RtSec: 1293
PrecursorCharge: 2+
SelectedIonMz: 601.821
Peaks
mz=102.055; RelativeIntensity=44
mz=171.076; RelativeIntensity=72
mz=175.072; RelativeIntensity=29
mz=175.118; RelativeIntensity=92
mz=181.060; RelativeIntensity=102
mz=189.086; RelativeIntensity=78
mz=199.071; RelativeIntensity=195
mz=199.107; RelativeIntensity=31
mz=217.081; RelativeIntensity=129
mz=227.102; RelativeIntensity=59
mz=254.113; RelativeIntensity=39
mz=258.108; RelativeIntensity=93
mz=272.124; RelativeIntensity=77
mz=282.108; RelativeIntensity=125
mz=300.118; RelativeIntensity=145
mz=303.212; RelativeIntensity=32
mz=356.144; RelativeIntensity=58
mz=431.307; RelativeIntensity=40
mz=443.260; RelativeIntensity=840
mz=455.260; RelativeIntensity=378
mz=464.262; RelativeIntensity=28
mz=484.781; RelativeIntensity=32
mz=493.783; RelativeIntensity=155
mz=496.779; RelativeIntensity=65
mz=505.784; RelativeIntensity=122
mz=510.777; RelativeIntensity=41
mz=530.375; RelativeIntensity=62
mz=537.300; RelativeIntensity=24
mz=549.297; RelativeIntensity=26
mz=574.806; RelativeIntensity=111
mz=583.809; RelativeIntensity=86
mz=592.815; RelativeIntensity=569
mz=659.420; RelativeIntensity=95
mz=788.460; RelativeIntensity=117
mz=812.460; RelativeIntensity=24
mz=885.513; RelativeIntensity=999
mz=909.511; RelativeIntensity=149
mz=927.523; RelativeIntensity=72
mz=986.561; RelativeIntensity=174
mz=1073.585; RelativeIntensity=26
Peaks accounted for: 885.51 (y7); 443.26 (y7++); 592.82 (precursor-H2O++); 199.07 (b2-H2O); 986.56 (y8); 493.78 (y8++); 300.12 (b3-H2O); 217.08 (b2); 788.46 (y6); 659.42 (y5); 175.12 (y1); 189.09 (a2); 530.38 (y4); 227.10 (internal PE); 356.14 (internal PEE); 102.06 (a1); 431.31 (y3); 484.78 (y8-H2O++); 303.21 (y2); 199.11 (internal TP); 1073.59 (y9); 537.30 (y9++)
Candidate: [Acetyl]-SSTPEEVKKR
Match confidence: secure
Other possibilities: none close
Chemical formula: C50H87N15O19
Bond coverage: 9 of 9
Protein's organism: Homo sapiens
Order taken from the database: none

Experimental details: The sample was obtained from Homo sapiens. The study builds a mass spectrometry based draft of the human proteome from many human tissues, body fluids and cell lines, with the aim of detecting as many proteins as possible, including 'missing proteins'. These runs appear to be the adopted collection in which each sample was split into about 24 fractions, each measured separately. Enzymatic digestion was performed using trypsin. Fragmentation by HCD.